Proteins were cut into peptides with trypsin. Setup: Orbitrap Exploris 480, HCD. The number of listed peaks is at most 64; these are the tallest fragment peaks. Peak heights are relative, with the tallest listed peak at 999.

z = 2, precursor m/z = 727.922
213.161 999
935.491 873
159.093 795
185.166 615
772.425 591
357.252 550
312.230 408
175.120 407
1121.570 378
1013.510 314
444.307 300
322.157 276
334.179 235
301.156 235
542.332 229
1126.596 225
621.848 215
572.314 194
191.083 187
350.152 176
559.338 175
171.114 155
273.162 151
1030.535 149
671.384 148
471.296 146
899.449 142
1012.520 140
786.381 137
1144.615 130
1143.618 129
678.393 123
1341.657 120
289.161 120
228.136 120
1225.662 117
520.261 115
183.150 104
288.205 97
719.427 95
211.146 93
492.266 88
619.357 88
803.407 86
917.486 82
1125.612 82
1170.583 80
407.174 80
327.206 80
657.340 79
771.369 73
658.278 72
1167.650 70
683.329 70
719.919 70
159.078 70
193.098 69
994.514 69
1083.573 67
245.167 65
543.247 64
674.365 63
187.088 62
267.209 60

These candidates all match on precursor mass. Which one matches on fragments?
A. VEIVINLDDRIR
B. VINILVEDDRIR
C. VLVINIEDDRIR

Option: C; peptide: VLVINIEDDRIR. A count of matched b and y ions gives 7 for A, 11 for B and 14 for C.

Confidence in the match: 99%
Peak assignments: 175.120 y1; 185.166 a2; 213.161 b2; 228.136 int. IN; 288.205 y2; 312.230 b3; 327.206 int. VIN; 444.307 y3; 559.338 y4; 572.314 y9^2; 621.848 y10^2; 657.340 y5-NH3; 674.365 y5; 678.393 y11^2; 786.381 y6-NH3; 803.407 y6; 994.514 b9-NH3; 1012.520 y8-H2O; 1013.510 y8-NH3; 1030.535 y8; 1125.612 y9-H2O; 1126.596 y9-NH3; 1143.618 y9; 1144.615 y9 M+1; 1167.650 b10; 1225.662 y10-NH3